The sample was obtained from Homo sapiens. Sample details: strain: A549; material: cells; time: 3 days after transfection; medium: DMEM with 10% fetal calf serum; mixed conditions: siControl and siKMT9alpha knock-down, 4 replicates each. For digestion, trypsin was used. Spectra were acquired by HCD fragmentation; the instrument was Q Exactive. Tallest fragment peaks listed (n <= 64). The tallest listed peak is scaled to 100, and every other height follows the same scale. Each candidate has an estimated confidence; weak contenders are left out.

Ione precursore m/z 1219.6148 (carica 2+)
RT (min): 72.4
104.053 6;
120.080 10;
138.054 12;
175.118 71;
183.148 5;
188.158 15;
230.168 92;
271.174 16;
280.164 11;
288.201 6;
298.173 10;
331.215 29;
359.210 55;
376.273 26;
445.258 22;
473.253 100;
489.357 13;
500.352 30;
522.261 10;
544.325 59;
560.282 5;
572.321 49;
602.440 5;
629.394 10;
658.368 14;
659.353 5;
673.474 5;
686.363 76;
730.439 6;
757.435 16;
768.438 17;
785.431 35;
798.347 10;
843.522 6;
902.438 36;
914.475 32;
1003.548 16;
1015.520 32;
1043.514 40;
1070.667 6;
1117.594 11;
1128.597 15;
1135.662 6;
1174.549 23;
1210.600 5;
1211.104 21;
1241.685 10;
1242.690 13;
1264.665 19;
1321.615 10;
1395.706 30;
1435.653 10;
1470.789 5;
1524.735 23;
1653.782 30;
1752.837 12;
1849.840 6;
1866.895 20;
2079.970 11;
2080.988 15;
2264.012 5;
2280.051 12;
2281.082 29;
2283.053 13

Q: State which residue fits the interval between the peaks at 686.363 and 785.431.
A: Gap 99.068: valine (V), residue mass 99.068.

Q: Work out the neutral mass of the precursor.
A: First m/z − 1.00728, then × 2: 2437.215 Da.

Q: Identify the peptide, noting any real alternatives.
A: [TMT6plex]-ENVNVEEMFNC[Carbamidomethyl]ITELVLR
Reliability: 99%
Alternative assignments: none in contention

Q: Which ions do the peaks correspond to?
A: 104.053: M immonium | 120.080: F immonium | 175.118: y1 | 230.168: intact tag | 271.174: y2-NH3 | 288.201: y2 | 331.215: a1 | 359.210: b1 | 445.258: a2 | 473.253: b2 | 500.352: y4 | 544.325: a3 | 572.321: b3 | 629.394: y5 | 658.368: a4 | 686.363: b4 | 730.439: y6 | 757.435: a5 | 785.431: b5 | 843.522: y7 | 914.475: b6 | 1003.548: y8 | 1015.520: a7 | 1043.514: b7 | 1117.594: y9 | 1174.549: b8 | 1210.600: p-H2O++ | 1211.104: p-NH3++ | 1264.665: y10 | 1321.615: b9 | 1395.706: y11 | 1435.653: b10 | 1524.735: y12 | 1653.782: y13 | 1752.837: y14 | 1866.895: y15

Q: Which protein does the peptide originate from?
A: Ras-related protein Rab-35 (RAB35, Q15286), residues 153 to 170.

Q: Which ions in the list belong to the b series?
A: b1, b2, b3, b4, b5, b6, b7, b8, b9 and b10.

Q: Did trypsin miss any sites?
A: Zero.

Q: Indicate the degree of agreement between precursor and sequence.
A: The expected m/z is 1219.6165, making the error -1.4 ppm.